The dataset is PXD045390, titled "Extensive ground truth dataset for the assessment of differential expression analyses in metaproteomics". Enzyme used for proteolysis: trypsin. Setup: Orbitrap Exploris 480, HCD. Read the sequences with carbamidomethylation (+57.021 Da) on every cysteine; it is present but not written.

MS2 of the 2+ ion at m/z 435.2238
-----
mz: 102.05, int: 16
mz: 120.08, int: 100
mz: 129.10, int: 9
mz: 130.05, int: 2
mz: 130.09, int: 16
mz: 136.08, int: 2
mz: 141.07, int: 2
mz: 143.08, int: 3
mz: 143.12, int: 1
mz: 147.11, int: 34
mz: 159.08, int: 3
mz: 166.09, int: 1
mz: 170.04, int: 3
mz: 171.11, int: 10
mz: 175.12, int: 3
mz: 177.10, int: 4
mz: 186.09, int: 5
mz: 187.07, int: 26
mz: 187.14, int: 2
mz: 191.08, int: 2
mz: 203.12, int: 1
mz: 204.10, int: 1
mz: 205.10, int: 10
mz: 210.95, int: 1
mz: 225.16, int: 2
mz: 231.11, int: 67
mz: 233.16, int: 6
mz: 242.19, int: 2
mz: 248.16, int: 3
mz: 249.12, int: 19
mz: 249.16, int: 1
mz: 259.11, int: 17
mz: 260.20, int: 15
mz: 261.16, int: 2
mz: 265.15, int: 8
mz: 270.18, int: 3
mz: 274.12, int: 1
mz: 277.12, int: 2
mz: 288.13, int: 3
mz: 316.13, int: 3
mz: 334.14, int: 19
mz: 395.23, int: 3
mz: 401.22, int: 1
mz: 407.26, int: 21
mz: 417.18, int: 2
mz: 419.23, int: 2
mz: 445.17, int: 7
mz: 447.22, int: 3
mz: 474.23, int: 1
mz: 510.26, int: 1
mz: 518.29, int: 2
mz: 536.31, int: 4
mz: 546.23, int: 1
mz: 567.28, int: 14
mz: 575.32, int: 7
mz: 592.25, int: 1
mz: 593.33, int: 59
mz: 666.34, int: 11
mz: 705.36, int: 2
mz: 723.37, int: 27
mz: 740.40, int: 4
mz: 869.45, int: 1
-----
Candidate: EFGEFIK
ID confidence: high
Alternatives: none in contention
Mods: none
Chemical formula: C42H60N8O12
Calculated monoisotopic mass: 868.4331 Da
Explained intensity: 70%
Bond coverage: 6 of 6
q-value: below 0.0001
Neutral mass: 868.433 Da
Residues whose order the peaks leave open: none
Ions assigned:
-----
mz: 102.05, int: 16 = a1+
mz: 120.08, int: 100 = imm(F)
mz: 129.10, int: 9 = y1-H2O+
mz: 130.05, int: 2 = ?
mz: 130.09, int: 16 = y1-NH3+
mz: 136.08, int: 2 = ?
mz: 141.07, int: 2 = ?
mz: 143.08, int: 3 = ?
mz: 143.12, int: 1 = ?
mz: 147.11, int: 34 = y1+
mz: 159.08, int: 3 = GE-CO internal
mz: 166.09, int: 1 = ?
mz: 170.04, int: 3 = ?
mz: 171.11, int: 10 = ?
mz: 175.12, int: 3 = ?
mz: 177.10, int: 4 = ?
mz: 186.09, int: 5 = ?
mz: 187.07, int: 26 = GE internal
mz: 187.14, int: 2 = ?
mz: 191.08, int: 2 = ?
mz: 203.12, int: 1 = ?
mz: 204.10, int: 1 = ?
mz: 205.10, int: 10 = ?
mz: 210.95, int: 1 = ?
mz: 225.16, int: 2 = ?
mz: 231.11, int: 67 = ?
mz: 233.16, int: 6 = FI-CO internal
mz: 242.19, int: 2 = y2-H2O+
mz: 248.16, int: 3 = ?
mz: 249.12, int: 19 = a2+
mz: 249.16, int: 1 = ?
mz: 259.11, int: 17 = b2-H2O+
mz: 260.20, int: 15 = y2+
mz: 261.16, int: 2 = FI internal
mz: 265.15, int: 8 = ?
mz: 270.18, int: 3 = ?
mz: 274.12, int: 1 = ?
mz: 277.12, int: 2 = b2+
mz: 288.13, int: 3 = ?
mz: 316.13, int: 3 = b3-H2O+
mz: 334.14, int: 19 = b3+
mz: 395.23, int: 3 = ?
mz: 401.22, int: 1 = ?
mz: 407.26, int: 21 = y3+
mz: 417.18, int: 2 = ?
mz: 419.23, int: 2 = ?
mz: 445.17, int: 7 = b4-H2O+
mz: 447.22, int: 3 = GEFI internal
mz: 474.23, int: 1 = ?
mz: 510.26, int: 1 = ?
mz: 518.29, int: 2 = y4-H2O+
mz: 536.31, int: 4 = y4+
mz: 546.23, int: 1 = ?
mz: 567.28, int: 14 = ?
mz: 575.32, int: 7 = y5-H2O+
mz: 592.25, int: 1 = ?
mz: 593.33, int: 59 = y5+
mz: 666.34, int: 11 = ?
mz: 705.36, int: 2 = ?
mz: 723.37, int: 27 = y6-NH3+
mz: 740.40, int: 4 = y6+
mz: 869.45, int: 1 = ?
-----
Another precursor seems to contribute: FGVGDFTK (2+, m/z 435.72): 205.10: b2+ | 248.16: y2+ | 395.23: y3+ | 510.26: y4+ | 567.28: y5+ | 666.34: y6+